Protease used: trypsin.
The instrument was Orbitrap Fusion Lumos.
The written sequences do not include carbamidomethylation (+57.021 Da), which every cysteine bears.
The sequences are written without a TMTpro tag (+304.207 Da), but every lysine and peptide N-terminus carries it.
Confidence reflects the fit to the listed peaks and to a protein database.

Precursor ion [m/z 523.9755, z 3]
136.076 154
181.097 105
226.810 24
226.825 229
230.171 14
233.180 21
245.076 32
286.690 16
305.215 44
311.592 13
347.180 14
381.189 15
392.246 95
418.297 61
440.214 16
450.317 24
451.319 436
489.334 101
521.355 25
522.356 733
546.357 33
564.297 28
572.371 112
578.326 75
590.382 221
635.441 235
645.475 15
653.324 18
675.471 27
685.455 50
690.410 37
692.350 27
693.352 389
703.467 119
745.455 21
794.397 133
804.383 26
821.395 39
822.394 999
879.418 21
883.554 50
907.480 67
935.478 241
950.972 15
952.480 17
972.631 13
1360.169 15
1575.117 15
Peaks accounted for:
m/z 245.08: internal DE
m/z 305.22: intact tag
m/z 392.25: b1
m/z 451.32: y1
m/z 522.36: y2
m/z 578.33: b2
m/z 635.44: y3
m/z 693.35: b3
m/z 794.40: a4
m/z 804.38: b4-H2O
m/z 822.39: b4
m/z 907.48: a5
m/z 935.48: b5
Peptide candidates:
1) SWDEIIAK (99%)
Mods: only the fixed ones; Calculated monoisotopic mass: 1568.9059 Da; Precursor error: -0.8 ppm; Explained intensity: 67%; Backbone bonds with an ion: 7 of 7